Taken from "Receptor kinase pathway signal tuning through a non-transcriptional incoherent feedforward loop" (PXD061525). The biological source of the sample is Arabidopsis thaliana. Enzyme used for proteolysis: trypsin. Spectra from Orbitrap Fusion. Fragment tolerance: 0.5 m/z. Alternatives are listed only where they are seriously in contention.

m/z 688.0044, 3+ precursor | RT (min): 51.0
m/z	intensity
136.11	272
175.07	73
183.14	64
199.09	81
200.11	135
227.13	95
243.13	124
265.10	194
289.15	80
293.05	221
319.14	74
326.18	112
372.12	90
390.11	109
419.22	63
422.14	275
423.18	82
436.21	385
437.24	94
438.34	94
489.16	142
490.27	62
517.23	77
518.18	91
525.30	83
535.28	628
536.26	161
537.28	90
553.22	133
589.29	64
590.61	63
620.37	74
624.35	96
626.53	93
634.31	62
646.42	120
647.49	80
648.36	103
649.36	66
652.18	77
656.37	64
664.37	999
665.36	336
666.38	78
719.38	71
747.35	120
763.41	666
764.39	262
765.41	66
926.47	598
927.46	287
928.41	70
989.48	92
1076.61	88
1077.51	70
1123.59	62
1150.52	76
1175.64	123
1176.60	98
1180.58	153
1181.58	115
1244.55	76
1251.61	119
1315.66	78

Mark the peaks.
175.07 y(1) +R, 289.15 y(2) +N, 436.21 y(3) +F, 535.28 y(4) +V, 664.37 y(5) +E, 763.41 y(6) +V, 926.47 y(7) +Y, 1244.55 y(11), 1315.66 y(12) +A, 293.05 b(2) +YE, 422.14 b(3) +E, 648.36 b(5) +LL, 747.35 b(6) +V, 438.34 b(8)^2 +AG, 989.48 b(10) +GG, 419.22 y(3)-NH3, 265.10 a(2), 620.37 a(5), 719.38 a(6), 518.18 y(4)-NH3 or b(4)-NH3, 136.11 imm Y, 423.18 b(3) iso1, 437.24 y(3) iso1, 536.26 y(4) iso1, 665.36 y(5) iso1, 927.46 y(7) iso1

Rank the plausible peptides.
YEELLVAGGGM[Oxidation]YVEVFNR (99%)

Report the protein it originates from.
Small ribosomal subunit protein bS6c (RPS6, Q8VY91), residues 125 to 142; the same sequence is also encoded elsewhere (other genes: 1).

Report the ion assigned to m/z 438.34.
m/z 438.34 represents b(8)^2, namely the first 8 residues (YEELLVAG), charge 2+.

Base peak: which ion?
The peak at m/z 664.37 belongs to y(5), i.e. the last 5 residues (EVFNR), charge 1+.

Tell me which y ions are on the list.
y1, y2, y3, y4, y5, y6, y7, y11 and y12.